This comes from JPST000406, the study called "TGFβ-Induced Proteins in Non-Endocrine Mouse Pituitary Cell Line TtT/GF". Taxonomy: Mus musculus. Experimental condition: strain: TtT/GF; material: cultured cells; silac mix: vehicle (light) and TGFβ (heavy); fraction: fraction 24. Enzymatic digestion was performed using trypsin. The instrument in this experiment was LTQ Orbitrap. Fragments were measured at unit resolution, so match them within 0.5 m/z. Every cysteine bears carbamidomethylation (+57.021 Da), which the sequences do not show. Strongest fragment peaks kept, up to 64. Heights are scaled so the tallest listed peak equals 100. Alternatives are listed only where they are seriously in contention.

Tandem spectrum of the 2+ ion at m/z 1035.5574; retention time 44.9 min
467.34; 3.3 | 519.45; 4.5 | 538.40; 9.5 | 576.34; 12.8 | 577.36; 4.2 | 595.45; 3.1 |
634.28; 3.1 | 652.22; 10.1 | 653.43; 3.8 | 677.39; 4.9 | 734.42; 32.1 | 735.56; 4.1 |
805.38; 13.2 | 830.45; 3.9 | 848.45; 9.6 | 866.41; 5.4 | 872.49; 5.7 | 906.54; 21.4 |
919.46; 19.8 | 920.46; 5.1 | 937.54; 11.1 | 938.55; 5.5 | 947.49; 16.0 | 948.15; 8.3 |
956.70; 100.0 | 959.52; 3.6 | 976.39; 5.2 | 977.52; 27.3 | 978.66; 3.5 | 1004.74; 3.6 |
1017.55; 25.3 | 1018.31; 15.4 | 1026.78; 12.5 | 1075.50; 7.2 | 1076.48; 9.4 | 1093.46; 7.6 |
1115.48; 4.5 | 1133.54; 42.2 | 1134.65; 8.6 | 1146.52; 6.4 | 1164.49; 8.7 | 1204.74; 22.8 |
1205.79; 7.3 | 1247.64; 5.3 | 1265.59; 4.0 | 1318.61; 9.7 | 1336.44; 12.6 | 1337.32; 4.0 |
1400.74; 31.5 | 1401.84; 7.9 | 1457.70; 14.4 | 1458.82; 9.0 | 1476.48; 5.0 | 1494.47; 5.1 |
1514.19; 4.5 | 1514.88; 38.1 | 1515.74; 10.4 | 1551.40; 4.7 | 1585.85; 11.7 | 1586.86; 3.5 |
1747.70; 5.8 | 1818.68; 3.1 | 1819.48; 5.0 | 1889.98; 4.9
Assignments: {"y5": 519.45, "y6 +G": 576.34, "y7 +T": 677.39, "y8 +G": 734.42, "y9 +A": 805.38, "y10 +T": 906.54, "y11 +A": 977.52, "y12 +V": 1076.48, "y13 +G": 1133.54, "y14 +A": 1204.74, "y16 +PV": 1400.74, "y17 +G": 1457.70, "y18 +G": 1514.88, "y19 +A": 1585.85, "y21(2+) +GT": 872.49, "y23(2+) +PA": 956.70, "b11": 866.41, "b12 +A": 937.54, "b14 +GV": 1093.46, "b15 +A": 1164.49, "b16 +T": 1265.59, "b17 +A": 1336.44, "b22": 1747.70, "b24 +AA": 1889.98, "y11-H2O": 959.52, "y13-H2O": 1115.48, "y23-H2O(2+)": 947.49, "b6-H2O": 467.34, "b7-H2O": 538.40, "b8-H2O": 595.45, "b9-H2O": 652.22, "b11-H2O": 848.45, "b12-H2O": 919.46, "b13-H2O": 976.39, "b14-H2O": 1075.50, "b15-H2O": 1146.52, "b16-H2O": 1247.64, "b17-H2O": 1318.61, "p-H2O(2+)": 1026.78, "y6 13C": 577.36, "y8 13C": 735.56, "b12-H2O 13C": 920.46, "b12 13C": 938.55, "y11 13C": 978.66, "y13 13C": 1134.65, "y14 13C": 1205.79, "b17 13C": 1337.32, "y16 13C": 1401.84, "y17 13C": 1458.82, "y18 13C": 1515.74, "y19 13C": 1586.86}
ID: ASPAGTAGGPVAGVATAGTGPVAAR(+6.02)
Est. probability: 0.99
Monoisotopic mass: 2069.0961 Da; Precursor mass error: +2.0 ppm; Intensity explained: 88%; Source protein: Transcription initiation factor TFIID subunit 10 (Taf10, Q8K0H5); Protein positions: 43-67; Species: Mus musculus; Order not shown by the fragments: A1-S2, P3-A4, G5-T6, P10-V11, P21-V22